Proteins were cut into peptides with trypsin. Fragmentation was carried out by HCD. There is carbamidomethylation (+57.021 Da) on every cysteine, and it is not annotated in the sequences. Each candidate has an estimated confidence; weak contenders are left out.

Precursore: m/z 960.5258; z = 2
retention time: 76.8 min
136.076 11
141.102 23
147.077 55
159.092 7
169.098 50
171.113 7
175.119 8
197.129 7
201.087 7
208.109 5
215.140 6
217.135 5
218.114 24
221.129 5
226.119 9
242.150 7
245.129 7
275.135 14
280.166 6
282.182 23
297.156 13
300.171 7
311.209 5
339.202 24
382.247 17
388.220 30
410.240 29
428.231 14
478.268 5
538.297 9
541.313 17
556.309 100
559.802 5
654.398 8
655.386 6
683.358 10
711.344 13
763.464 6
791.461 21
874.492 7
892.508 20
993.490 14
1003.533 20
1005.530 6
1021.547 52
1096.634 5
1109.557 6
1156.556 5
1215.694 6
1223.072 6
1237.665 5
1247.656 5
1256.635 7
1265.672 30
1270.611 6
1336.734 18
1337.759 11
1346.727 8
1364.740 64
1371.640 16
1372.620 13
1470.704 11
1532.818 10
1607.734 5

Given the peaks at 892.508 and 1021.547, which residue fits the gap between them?
Spacing 129.039 -> glutamate (E), residue mass 129.043.

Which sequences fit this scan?
1. LWQLLHTEPFVPALGAQ (secure)

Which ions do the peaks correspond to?
147.077 = y1 | 218.114 = y2 | 275.135 = y3 | 388.220 = y4 | 556.309 = y6 | 300.171 = b2 | 428.231 = b3 | 541.313 = b4 | 654.398 = b5 | 791.461 = b6 | 892.508 = b7 | 1021.547 = b8 | 559.802 = b9²⁺ | 1265.672 = b10 | 1364.740 = b11 | 1532.818 = b13 | 201.087 = y2-NH3 | 874.492 = b7-H2O | 1003.533 = b8-H2O | 1247.656 = b10-H2O | 1346.727 = b11-H2O | 763.464 = a6 | 141.102 = int PA-CO | 169.098 = int PA | 171.113 = int LG | 197.129 = int VP | 217.135 = int PF-CO | 242.150 = int QL | 245.129 = int PF | 282.182 = int PAL | 339.202 = int PALG | 410.240 = int PALGA | 159.092 = imm. W

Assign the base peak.
The annotation at m/z 556.309 is y6, which stands for the last 6 residues (PALGAQ), charge 1+.